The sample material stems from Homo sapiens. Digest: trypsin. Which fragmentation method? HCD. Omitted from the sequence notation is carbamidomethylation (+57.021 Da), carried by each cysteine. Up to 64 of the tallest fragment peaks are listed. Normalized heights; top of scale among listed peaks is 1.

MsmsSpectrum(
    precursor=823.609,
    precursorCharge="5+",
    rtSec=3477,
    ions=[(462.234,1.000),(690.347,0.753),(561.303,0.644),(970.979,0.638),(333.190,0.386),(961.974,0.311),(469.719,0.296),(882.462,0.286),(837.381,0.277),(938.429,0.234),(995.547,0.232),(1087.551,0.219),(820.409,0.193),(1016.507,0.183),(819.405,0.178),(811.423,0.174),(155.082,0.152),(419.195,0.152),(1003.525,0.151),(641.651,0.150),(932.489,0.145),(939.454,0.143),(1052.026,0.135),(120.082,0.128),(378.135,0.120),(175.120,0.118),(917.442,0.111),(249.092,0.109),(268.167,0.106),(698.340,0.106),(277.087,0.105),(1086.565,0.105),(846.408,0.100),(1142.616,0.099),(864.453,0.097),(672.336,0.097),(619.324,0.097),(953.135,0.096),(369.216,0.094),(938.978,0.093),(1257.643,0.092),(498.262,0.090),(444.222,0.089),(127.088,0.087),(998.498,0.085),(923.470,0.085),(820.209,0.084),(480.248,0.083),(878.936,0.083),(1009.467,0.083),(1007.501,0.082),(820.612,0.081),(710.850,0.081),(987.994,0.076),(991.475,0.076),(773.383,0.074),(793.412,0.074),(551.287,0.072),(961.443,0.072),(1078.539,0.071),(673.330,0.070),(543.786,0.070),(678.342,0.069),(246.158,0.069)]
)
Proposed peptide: GPLTEAELALFDPFSKEEGAAPSPTHVAELATM[+15.9949]EVESAR
Conf.: 0.99
Close rivals: n/a
Mods: oxidation on M33
Intensity explained: 86%
Backbone bonds with an ion: 25 of 38
Source protein: Sorting nexin-15 (SNX15, Q9NRS6)
Position in protein: 205-243
Order taken from the database: G1-P2, A6-E7, P13-E17, P22-S23, P24-L30
Labelled peaks: immonium F at 120.082 | a2 at 127.088 | b2 at 155.082 | y1 at 175.120 | y2 at 246.158 | internal TM[+15.9949] at 249.092 | b3 at 268.167 | internal M[+15.9949]E at 277.087 | y3 at 333.190 | b4 at 369.216 | internal TM[+15.9949]E at 378.135 | y7^2 at 419.195 | y4-H2O at 444.222 | y4 at 462.234 | y8^2 at 469.719 | b5-H2O at 480.248 | b5 at 498.262 | b6-H2O at 551.287 | y5 at 561.303 | internal PSPTHV at 619.324 | y6-H2O at 672.336 | y6 at 690.347 | b7 at 698.340 | y7-CH4SO at 773.383 | b8-H2O at 793.412 | b8 at 811.423 | prec-NH3^5 at 820.209 | prec-NH3^5 M+1 at 820.409 | prec-NH3^5 M+2 at 820.612 | y7 at 837.381 | b9-H2O at 864.453 | y16^2 at 878.936 | b9 at 882.462 | b17^2 at 923.470 | y8 at 938.429 | y18-CH4SO^2 at 938.978 | y27^3 at 953.135 | y18-H2O^2 at 961.974 | y18^2 at 970.979 | b18^2 at 987.994 | y28^3 at 991.475 | b10 at 995.547 | b19-H2O^2 at 1007.501 | y9 at 1009.467 | b19^2 at 1016.507 | b20^2 at 1052.026 | b21-H2O^2 at 1078.539 | b21^2 at 1087.551 | b11 at 1142.616 | b12 at 1257.643